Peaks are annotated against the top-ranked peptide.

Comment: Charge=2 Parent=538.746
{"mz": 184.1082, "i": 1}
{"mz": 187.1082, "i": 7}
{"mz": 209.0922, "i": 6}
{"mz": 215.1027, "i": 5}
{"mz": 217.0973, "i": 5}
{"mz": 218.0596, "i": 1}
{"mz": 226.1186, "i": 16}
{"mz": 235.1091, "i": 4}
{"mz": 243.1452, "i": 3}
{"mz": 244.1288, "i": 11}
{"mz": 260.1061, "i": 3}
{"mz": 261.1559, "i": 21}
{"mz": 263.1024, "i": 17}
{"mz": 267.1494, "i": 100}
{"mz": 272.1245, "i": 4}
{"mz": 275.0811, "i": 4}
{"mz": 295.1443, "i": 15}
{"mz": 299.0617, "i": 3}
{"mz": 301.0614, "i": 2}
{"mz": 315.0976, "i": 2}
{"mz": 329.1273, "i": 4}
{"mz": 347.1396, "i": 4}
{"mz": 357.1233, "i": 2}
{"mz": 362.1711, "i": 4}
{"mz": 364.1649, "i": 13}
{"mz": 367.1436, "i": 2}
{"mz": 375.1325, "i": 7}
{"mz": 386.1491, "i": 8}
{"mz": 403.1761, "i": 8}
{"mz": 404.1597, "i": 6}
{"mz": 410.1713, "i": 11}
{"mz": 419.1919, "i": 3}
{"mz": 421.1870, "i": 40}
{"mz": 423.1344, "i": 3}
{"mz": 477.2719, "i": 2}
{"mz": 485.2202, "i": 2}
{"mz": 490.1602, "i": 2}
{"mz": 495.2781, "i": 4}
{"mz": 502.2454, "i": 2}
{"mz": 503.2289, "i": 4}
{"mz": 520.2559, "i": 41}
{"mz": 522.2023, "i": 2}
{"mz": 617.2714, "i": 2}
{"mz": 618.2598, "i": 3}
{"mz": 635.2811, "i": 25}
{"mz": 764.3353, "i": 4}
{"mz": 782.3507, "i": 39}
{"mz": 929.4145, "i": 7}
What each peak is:
261.1559	y2 +NK
364.1649	y3 +C
421.1870	y4 +G
520.2559	y5 +V
635.2811	y6 +D
782.3507	y7 +F
929.4145	y8 +F
295.1443	b2 +FF
243.1452	y2-H2O
244.1288	y2-NH3
347.1396	y3-NH3
403.1761	y4-H2O
404.1597	y4-NH3
503.2289	y5-NH3
617.2714	y6-H2O
618.2598	y6-NH3
764.3353	y7-H2O
267.1494	a2
187.1082	DV-CO internal
215.1027	DV internal
218.0596	CN internal
235.1091	FD-CO internal
260.1061	VGC internal
263.1024	FD internal
272.1245	DVG internal
275.0811	GCN internal
362.1711	FDV internal
375.1325	DVGC internal
410.1713	FFD internal
419.1919	FDVG internal
What it could be: {"FFFDVGCNK": "very high"}
Formula: C51H69N11O13S
Protein match: Transcriptional regulator protein Pur-beta (PURB, Q96QR8)
Observed mass: 1075.477 Da

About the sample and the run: In terms of species, the sample is from Homo sapiens. The sample: strain: Jurkat Flp-In T-REx; material: GFP-trap immunoprecipitate from cell lysate. Proteolysis: trypsin. Mass spectrometer used: Q Exactive. Fragments with a clear isotope pattern were recalculated as singly charged ions.